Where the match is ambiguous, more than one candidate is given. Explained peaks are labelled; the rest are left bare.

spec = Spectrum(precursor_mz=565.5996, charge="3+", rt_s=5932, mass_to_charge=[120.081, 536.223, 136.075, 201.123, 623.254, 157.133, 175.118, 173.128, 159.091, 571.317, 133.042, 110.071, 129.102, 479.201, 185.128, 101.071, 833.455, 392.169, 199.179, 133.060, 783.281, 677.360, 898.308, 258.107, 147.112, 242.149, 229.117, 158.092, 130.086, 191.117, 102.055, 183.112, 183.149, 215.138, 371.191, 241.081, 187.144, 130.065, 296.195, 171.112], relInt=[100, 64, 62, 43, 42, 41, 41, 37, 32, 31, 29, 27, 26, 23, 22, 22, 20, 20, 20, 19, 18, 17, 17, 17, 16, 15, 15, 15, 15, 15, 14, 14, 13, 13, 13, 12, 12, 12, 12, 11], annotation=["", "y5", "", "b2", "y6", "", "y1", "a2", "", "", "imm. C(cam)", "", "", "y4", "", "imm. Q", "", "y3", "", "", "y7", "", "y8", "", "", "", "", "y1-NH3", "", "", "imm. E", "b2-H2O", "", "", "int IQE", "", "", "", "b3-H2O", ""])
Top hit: LSIQELLDC[Carbamidomethyl]SGSGC[Carbamidomethyl]R (99%)
PTMs: carbamidomethylation on C9 and carbamidomethylation on C14
Molecular formula: C67H115N21O26S2
Calculated mass: 1693.7764 Da
Precursor mass error: +0.4 ppm
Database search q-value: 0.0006
Precursor neutral mass: 1693.777 Da

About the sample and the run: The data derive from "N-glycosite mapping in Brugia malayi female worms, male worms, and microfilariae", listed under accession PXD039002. organism=Brugia malayi. Protein digestion was performed with trypsin. Setup: Q Exactive, HCD.